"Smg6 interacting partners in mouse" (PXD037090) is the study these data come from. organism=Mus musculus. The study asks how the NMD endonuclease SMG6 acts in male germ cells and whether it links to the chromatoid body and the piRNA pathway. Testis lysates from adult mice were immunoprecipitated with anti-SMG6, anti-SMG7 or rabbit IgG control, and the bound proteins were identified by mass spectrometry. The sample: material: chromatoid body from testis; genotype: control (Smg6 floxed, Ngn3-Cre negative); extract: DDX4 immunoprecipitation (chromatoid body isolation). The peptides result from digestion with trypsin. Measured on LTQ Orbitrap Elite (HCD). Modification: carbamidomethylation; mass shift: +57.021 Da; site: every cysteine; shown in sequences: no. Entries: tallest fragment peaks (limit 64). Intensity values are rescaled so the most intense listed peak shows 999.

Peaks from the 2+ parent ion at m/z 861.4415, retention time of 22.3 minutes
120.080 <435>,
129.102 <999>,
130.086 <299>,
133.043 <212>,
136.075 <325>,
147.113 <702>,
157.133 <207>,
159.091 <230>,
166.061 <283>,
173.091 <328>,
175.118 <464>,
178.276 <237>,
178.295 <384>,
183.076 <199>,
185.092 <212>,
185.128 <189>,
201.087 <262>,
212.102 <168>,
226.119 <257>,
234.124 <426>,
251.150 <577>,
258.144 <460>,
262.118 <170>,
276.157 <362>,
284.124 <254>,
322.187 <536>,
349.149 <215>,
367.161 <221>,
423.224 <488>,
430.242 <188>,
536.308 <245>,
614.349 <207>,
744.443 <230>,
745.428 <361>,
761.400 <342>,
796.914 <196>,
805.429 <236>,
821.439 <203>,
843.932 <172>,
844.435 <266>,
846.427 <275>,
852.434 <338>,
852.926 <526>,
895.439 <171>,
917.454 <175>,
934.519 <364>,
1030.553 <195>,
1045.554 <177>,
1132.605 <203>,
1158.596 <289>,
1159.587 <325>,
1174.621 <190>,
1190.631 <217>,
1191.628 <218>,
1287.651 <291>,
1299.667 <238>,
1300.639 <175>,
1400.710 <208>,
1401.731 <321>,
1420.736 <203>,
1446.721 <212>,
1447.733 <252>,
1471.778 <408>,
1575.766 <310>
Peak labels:
  147.113 y1
  276.157 y2
  423.224 y3
  536.308 y4
  821.439 y6
  934.519 y7
  1190.631 y9
  1420.736 y11
  761.400 y12(2+)
  796.914 y13(2+)
  201.087 b2
  1299.667 b11
  1446.721 b12
  1575.766 b13
  129.102 y1-18
  130.086 y1-17
  258.144 y2-18
  1045.554 y8-17
  183.076 b2-18
  284.124 b3-18
  173.091 a2
  852.434 precursor-18(2+)
  852.926 precursor-17(2+)
  120.080 immonium F
  1191.628 y9 13C
  1447.733 b12 13C
Candidate peptides:
1. EATTEQQLRELFEK (0.99)
Formula: C74H120N20O27 | Precursor mass error: +3.1 ppm | Explained intensity: 46% | Bond coverage: 10 of 13 | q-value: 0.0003 | Source protein: Betaine--homocysteine S-methyltransferase 1 (Bhmt, O35490) | Position in protein: 387-400 | Residues the ladder does not order: T4-E5, R9-E10